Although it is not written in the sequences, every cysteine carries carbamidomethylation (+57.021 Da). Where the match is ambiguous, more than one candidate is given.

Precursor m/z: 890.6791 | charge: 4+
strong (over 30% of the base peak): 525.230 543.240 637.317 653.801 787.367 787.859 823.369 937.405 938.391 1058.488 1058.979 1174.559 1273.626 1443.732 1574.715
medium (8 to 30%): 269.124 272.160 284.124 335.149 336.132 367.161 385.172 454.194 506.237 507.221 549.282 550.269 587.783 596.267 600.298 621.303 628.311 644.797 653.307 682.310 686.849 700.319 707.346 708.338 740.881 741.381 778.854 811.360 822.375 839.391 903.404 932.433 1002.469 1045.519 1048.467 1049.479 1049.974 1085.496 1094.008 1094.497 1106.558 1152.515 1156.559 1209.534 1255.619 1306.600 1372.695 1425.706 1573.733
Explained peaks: none made
Assignment: no confident match
Neutral mass: 3558.687 Da

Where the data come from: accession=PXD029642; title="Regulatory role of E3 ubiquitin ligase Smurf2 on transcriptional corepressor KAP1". Species of origin: Homo sapiens. Enzymatic digestion was performed using trypsin. Fragmentation by HCD; spectra measured on Q Exactive.